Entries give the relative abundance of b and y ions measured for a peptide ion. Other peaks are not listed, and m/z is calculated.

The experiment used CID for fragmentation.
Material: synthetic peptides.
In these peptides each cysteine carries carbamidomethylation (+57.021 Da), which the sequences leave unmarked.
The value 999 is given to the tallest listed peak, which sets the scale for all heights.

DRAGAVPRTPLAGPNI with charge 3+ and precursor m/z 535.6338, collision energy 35
343.17   176 <b(3)> | 400.19   294 <b(4)> |
412.23   88 <b(8)^2> | 462.75   88 <b(9)^2> |
471.23   235 <b(5)> | 518.30   59 <y(10)^2> |
567.84   617 <y(11)^2> | 570.30   59 <b(6)> |
603.35   999 <y(12)^2> | 631.86   705 <y(13)^2> |
680.38   59 <b(14)^2> | 681.39   59 <y(7)> |
737.40   940 <b(15)^2>

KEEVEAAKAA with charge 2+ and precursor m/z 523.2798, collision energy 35
161.09   140 <y(2)> | 258.14   80 <b(2)> |
289.19   100 <y(3)> | 330.19   20 <y(7)^2> |
343.67   40 <b(6)^2> | 360.22   30 <y(4)> |
387.19   30 <b(3)> | 394.71   20 <y(8)^2> |
431.26   270 <y(5)> | 443.24   240 <b(8)^2> |
459.23   80 <y(9)^2> | 478.76   999 <b(9)^2> |
486.26   200 <b(4)> | 560.30   150 <y(6)> |
615.30   230 <b(5)> | 659.37   170 <y(7)> |
686.34   110 <b(6)> | 757.37   849 <b(7)> |
788.41   370 <y(8)> | 885.47   430 <b(8)> |
917.46   400 <y(9)>

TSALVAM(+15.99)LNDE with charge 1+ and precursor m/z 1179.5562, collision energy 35
377.13   20 <y(3)> | 472.28   30 <b(5)> |
490.21   110 <y(4)> | 543.31   40 <b(6)> |
637.25   230 <y(5)> | 690.35   210 <b(7)> |
708.29   500 <y(6)> | 803.43   360 <b(8)> |
807.36   200 <y(7)> | 917.48   230 <b(9)> |
920.44   180 <y(8)> | 991.48   180 <y(9)> |
1032.50   999 <b(10)> | 1078.51   10 <y(10)>

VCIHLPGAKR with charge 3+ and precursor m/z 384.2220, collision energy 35
175.12   50 <y(1)> | 255.63   50 <b(4)^2> |
260.11   330 <b(2)> | 264.67   789 <y(5)^2> |
303.21   10 <y(2)> | 312.17   140 <b(5)^2> |
321.21   120 <y(6)^2> | 373.19   70 <b(3)> |
374.25   30 <y(3)> | 389.74   80 <y(7)^2> |
431.27   100 <y(4)> | 446.28   999 <y(8)^2> |
488.77   20 <b(9)^2> | 510.25   270 <b(4)> |
526.30   559 <y(9)^2> | 528.33   629 <y(5)> |
623.33   190 <b(5)> | 641.41   100 <y(6)>

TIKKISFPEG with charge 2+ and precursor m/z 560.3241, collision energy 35
205.08   20 <y(2)> | 215.14   190 <b(2)> |
302.13   999 <y(3)> | 343.23   30 <b(3)> |
449.20   300 <y(4)> | 453.26   480 <y(8)^2> |
458.29   90 <b(8)^2> | 471.33   60 <b(4)> |
509.80   70 <y(9)^2> | 522.81   509 <b(9)^2> |
536.24   60 <y(5)> | 584.41   190 <b(5)> |
649.32   40 <y(6)> | 671.45   200 <b(6)> |
777.41   250 <y(7)> | 818.51   619 <b(7)> |
905.51   579 <y(8)> | 915.57   20 <b(8)>

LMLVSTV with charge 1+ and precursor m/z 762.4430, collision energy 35
245.13   170 <b(2)> | 306.17   20 <y(3)> |
358.22   370 <b(3)> | 405.23   90 <y(4)> |
457.28   829 <b(4)> | 518.32   190 <y(5)> |
544.32   330 <b(5)> | 645.36   999 <b(6)> |
649.36   80 <y(6)>